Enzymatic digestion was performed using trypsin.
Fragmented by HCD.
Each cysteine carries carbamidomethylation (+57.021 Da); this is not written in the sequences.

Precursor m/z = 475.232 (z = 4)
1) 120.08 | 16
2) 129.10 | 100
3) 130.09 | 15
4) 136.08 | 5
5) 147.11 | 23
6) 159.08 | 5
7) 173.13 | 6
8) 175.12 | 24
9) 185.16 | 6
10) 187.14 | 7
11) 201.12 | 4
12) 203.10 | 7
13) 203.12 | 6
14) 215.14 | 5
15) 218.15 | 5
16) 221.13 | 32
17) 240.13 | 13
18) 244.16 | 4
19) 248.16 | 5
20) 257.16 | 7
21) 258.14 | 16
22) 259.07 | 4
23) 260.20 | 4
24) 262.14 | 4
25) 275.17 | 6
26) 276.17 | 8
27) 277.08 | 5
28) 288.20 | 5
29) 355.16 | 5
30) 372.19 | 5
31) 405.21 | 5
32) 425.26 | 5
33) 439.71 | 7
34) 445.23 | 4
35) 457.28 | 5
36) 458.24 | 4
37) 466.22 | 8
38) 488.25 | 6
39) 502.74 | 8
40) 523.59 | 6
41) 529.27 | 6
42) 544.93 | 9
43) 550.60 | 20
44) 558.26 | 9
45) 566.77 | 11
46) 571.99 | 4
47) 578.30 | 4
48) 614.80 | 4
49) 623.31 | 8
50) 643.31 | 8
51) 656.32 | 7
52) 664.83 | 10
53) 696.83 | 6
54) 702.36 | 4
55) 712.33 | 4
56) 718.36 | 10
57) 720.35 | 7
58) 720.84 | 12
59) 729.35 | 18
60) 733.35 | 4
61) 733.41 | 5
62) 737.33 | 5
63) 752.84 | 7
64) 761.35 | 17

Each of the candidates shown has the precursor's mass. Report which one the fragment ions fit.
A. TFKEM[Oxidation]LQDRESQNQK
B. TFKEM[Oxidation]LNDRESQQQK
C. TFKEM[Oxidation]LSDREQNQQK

Option A.

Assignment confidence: 99%
Assigned peaks:
F immonium 120.08
y1-H2O 129.10
y1-NH3 130.09
y1 147.11
a2 221.13
y2-H2O 257.16
y2-NH3 258.14
y2 275.17
y3-NH3 372.19
internal FKE 405.21
y7^2+ 445.23
b4-H2O 488.25
y8^2+ 502.74
y13^3+ 550.60
y9-NH3^2+ 558.26
y9^2+ 566.77
y10-NH3^2+ 614.80
y10^2+ 623.31
y11-CH4SO^2+ 664.83
y11^2+ 696.83
y12-CH4SO^2+ 729.35
y6 733.35
y12-NH3^2+ 752.84
y12^2+ 761.35